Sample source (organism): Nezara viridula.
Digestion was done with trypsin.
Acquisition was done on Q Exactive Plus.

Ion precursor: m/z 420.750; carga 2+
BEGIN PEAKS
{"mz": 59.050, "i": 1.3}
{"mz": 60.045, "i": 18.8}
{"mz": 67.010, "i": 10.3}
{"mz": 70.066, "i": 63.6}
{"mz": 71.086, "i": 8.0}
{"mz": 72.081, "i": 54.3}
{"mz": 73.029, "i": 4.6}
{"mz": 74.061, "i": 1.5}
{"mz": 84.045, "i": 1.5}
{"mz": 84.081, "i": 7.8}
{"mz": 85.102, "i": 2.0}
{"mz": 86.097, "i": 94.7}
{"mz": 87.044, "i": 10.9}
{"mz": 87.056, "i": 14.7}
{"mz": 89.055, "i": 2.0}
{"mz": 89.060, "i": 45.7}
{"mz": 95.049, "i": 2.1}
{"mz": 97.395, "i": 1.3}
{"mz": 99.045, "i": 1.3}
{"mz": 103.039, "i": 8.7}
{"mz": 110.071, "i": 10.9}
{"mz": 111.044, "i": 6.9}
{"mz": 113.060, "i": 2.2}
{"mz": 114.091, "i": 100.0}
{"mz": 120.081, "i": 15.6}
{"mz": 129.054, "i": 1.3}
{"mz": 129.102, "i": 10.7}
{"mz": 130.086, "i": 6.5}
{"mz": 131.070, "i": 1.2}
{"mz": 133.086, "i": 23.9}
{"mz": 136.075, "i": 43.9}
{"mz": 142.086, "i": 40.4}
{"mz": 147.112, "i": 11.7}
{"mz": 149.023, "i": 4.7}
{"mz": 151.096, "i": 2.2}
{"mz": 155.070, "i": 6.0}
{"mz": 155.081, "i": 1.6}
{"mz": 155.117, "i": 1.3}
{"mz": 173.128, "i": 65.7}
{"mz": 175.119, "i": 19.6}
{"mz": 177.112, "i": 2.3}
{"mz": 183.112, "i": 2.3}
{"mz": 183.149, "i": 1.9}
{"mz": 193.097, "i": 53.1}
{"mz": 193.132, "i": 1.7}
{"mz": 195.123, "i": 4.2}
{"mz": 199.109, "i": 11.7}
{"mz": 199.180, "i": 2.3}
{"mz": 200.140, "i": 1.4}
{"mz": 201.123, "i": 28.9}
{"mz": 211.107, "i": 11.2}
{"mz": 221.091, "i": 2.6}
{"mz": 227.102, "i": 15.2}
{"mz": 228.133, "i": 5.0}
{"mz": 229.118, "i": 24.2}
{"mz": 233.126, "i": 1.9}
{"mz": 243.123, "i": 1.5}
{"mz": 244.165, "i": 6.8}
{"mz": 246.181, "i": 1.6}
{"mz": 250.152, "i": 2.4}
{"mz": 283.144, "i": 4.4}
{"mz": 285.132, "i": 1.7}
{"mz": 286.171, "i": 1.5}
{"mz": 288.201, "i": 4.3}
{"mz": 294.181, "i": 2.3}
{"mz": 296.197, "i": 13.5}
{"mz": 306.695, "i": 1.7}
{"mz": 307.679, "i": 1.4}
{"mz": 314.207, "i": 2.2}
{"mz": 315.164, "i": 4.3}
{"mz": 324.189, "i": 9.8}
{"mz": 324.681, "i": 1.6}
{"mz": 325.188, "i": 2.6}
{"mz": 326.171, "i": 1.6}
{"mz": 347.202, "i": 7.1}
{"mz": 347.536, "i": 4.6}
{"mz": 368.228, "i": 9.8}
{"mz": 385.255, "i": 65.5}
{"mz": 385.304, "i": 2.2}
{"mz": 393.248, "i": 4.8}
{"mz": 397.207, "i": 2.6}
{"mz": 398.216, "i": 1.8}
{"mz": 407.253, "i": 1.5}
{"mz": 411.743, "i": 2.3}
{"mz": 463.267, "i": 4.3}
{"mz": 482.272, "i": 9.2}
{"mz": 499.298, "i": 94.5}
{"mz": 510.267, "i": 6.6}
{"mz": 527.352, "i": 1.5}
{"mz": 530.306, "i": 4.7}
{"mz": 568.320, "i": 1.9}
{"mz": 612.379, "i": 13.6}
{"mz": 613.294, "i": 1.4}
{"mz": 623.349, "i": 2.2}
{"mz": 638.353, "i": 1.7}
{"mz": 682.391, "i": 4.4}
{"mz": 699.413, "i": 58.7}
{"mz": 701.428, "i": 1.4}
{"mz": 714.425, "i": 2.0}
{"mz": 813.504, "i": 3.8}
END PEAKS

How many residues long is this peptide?
7 residues.

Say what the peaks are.
60.045,imm S
70.066,imm P
72.081,imm V
86.097,imm L/I
87.056,imm N
114.091,a1
142.086,b1
175.119,y1
200.140,internal LN-CO
201.123,a2
211.107,b2-H2O
228.133,internal LN
229.118,b2
250.152,y4^2+
288.201,y2
306.695,y5^2+
314.207,a3
315.164,internal SLN
324.189,b3-H2O
325.188,internal LNP
368.228,y3-NH3
385.255,y3
411.743,precursor-H2O^2+
482.272,y4-NH3
499.298,y4
612.379,y5
682.391,y6-NH3
699.413,y6

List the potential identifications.
[Acetyl]-VSLNPIR
Estimated confidence: 0.99

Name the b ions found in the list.
b1 and b2.

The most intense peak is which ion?
At m/z 114.091 the ion is a1, which denotes the first residue (V), charge 1+, minus CO.